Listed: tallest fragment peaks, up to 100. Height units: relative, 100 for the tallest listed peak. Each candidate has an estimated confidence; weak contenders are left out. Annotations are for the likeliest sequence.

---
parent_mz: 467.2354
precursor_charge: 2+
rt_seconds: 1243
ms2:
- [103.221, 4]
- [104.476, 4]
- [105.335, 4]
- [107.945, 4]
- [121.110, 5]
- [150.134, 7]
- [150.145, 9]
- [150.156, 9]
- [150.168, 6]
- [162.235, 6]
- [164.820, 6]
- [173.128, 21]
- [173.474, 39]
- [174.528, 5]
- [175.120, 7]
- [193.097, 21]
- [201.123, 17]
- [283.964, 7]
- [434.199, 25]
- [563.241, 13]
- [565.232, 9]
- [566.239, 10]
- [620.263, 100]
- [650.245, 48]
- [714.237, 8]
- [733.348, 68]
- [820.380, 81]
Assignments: 175.120 = y1 +R, 434.199 = y4 +SGD, 563.241 = y5 +E, 620.263 = y6 +G, 733.348 = y7 +L, 820.380 = y8 +S, 201.123 = b2 +IS, 173.128 = a2
Putative peptide: ISLGESGDR
Chance of being right: 0.99
Modifications: none; Elemental formula: C37H64N12O16; Theoretical neutral mass: 932.4563 Da; Intensity explained: 61%; Bonds covered: 6 of 8; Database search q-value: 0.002; Neutral mass: 932.456 Da

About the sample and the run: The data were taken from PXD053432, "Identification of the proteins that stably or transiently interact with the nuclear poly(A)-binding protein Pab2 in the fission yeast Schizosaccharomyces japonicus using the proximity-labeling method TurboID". The sample was obtained from Schizosaccharomyces japonicus. Conditions of this sample: material: vegetative cells; genotype: parental strain (untagged); treatment: no bait (parental control); extract: streptavidin enrichment of biotinylated proteins. Protease used: trypsin. How were the spectra acquired? On Orbitrap Fusion, using HCD.